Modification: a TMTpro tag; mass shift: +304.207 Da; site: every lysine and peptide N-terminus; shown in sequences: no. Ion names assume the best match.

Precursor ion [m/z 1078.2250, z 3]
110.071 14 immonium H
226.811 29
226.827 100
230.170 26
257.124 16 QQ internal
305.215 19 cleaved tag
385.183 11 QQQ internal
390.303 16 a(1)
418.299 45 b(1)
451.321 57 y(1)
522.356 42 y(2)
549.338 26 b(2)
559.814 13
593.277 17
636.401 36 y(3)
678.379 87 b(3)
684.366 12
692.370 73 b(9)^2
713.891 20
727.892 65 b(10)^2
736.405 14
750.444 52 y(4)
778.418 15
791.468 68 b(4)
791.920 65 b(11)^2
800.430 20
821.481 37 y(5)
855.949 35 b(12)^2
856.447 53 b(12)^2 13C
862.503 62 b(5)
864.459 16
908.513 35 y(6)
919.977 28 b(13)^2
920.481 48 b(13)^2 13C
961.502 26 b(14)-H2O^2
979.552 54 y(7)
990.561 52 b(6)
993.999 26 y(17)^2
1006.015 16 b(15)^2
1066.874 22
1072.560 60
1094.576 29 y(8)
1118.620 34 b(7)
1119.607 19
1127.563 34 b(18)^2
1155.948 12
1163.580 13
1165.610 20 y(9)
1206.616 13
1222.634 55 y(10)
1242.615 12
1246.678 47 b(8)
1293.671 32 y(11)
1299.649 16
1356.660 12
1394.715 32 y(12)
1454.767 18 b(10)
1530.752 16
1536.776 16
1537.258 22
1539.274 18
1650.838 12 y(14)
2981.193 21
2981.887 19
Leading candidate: LMEIAQQQHAQQQTAGADASANNAK (99%)
Elemental formula: C122[13C]14H224N38[15N]4O46S; Calculated mass: 3231.6552 Da; Mass error: -0.6 ppm; Matched intensity: 72%; Backbone bonds with an ion: 24 of 24; Neutral mass: 3231.653 Da; Residues whose order the peaks leave open: none

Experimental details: Enzyme used for proteolysis: trypsin. Spectra were acquired on Orbitrap Fusion Lumos.